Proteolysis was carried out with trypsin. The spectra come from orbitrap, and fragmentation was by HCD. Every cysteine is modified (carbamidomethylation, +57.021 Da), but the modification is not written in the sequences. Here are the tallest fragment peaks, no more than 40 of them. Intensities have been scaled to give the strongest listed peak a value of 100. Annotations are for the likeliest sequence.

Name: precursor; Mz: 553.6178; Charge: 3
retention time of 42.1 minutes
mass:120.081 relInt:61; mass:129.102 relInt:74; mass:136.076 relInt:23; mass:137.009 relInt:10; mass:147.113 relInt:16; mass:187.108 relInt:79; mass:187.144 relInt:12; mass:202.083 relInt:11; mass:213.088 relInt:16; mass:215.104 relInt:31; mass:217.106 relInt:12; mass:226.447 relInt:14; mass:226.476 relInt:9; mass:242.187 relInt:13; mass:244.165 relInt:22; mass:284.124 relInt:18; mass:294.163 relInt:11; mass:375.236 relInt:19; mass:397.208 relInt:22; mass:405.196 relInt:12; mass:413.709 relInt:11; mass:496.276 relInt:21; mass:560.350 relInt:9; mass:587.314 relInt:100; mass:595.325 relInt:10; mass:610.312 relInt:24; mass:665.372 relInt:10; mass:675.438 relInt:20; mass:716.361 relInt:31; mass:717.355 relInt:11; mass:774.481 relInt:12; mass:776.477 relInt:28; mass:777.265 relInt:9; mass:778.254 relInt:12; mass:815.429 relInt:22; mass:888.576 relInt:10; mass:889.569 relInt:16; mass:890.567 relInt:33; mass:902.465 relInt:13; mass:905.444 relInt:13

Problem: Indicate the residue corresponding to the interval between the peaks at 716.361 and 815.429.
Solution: Spacing 99.068 -> valine (V), residue mass 99.068.

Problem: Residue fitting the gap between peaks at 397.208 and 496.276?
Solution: The peaks are 99.068 apart, matching valine (V) with residue mass 99.068.

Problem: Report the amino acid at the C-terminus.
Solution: Arginine [R].

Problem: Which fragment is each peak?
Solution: 375.24 y3+, 587.31 y5+, 294.16 y5++, 716.36 y6+, 815.43 y7+, 902.47 y8+, 284.12 b3+, 397.21 b4+, 496.28 b5+, 610.31 b6+, 120.08 imm F

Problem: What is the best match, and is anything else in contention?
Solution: PADIVNFSVEPDVTR - 0.99

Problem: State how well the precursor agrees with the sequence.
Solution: theoretical_mz=553.6177; error=+0.3 ppm.

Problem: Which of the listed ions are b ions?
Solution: b3, b4, b5 and b6.

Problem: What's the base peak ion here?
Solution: Assignment for m/z 587.314: y5+, i.e. the last 5 residues (PDVTR), charge 1+.

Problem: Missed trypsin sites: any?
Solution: It has none.